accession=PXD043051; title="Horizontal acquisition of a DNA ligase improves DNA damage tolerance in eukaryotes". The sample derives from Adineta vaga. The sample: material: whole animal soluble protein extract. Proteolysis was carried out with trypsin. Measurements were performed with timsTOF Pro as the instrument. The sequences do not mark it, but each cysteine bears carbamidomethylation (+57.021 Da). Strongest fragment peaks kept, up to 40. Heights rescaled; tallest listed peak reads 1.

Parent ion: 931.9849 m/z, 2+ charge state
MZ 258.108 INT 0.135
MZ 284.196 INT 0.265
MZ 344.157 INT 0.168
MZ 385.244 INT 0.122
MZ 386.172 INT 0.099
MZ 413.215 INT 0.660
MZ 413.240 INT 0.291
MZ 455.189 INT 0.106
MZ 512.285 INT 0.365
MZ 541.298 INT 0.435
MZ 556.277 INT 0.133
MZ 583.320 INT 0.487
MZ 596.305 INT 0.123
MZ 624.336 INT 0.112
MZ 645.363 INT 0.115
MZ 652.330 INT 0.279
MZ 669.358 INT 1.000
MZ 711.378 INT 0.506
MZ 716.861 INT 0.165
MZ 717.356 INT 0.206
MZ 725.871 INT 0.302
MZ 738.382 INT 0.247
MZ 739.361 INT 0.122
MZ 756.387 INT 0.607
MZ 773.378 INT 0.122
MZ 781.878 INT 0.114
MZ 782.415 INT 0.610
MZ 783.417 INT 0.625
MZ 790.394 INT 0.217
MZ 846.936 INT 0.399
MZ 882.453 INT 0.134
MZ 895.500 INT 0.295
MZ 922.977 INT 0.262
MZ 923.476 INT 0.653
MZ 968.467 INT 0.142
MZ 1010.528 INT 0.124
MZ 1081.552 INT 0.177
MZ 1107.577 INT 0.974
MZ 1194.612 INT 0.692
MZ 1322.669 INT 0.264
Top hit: VAIEQQSPDIAQAVHEK
Estimated confidence: 50%
Alternatives: VALEQQSPDIAQAVHEK [50%]
The sequence fits with Ile and with Leu.
Peak annotations, assuming the first:
258.108: internal EQ
284.196: b3+
344.157: internal QQS
385.244: a4+
413.215: y3+
413.240: b4+
512.285: y4+
541.298: b5+
583.320: y5+
596.305: internal PDIAQA
652.330: b6-NH3+
669.358: b6+
711.378: y6+
716.861: y13-H2O++
717.356: y13-NH3++
725.871: y13++
738.382: b7-H2O+
739.361: b7-NH3+
756.387: b7+
781.878: y14-NH3++
782.415: y7+
790.394: y14++
846.936: y15++
882.453: y16++
895.500: y8+
922.977: prec-H2O++
923.476: prec-NH3++
968.467: b9+
1010.528: y9+
1081.552: b10+
1107.577: y10+
1194.612: y11+
1322.669: y12+